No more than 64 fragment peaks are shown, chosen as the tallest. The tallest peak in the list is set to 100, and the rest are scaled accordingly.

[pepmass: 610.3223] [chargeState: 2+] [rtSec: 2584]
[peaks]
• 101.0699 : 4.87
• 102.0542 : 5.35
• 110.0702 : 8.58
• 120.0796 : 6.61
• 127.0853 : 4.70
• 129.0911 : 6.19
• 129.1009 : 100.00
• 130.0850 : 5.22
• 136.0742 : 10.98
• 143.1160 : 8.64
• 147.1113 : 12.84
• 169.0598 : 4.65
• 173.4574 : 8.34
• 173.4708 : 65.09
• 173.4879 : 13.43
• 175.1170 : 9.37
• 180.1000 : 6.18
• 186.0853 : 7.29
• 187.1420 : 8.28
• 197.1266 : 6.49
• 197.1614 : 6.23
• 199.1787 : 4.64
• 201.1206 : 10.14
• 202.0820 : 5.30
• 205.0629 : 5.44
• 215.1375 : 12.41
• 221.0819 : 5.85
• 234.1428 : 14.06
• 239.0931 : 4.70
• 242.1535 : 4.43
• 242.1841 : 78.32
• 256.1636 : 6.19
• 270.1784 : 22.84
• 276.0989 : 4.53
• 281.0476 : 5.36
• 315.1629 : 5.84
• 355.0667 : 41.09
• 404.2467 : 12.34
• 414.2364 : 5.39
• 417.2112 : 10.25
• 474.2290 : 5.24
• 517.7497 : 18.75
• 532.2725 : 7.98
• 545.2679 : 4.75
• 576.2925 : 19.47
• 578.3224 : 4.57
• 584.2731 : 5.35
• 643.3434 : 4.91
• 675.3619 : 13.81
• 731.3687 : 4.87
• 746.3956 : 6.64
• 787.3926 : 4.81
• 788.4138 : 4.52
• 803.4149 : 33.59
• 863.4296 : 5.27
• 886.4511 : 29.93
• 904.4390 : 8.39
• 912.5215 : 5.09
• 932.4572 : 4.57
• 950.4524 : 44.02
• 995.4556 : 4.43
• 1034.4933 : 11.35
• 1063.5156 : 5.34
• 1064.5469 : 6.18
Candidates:
1. [Carbamidomethyl]-VIM[Oxidation]GAVGDAVSK (confidence 80%)
2. anything else (confidence 20%)
Precursor neutral mass: 1218.630 Da
Fragment assignments: a1 at 129.10 | a2 at 242.18 | y10 at 950.45 | y9 at 803.41 | y10-64 at 886.45 | b2 at 270.18 | y6 at 576.29 | y2 at 234.14 | y7 at 675.36 | y1 at 147.11 | y4 at 404.25 | b3 at 417.21 | y11^2+ at 532.27 | y8 at 746.40 | int. M[Oxidation]G at 205.06 | b4 at 474.23 | y1-17 at 130.09 | b5 at 545.27 | int. M[Oxidation]GA at 276.10

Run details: The sample derives from Labeo rohita. Sample details: material: intestine tissue; treatment: vehicle (PBS injection); time: 48 hours post infection. The digest was prepared with trypsin. Spectra were acquired by HCD fragmentation; the instrument was Orbitrap Fusion.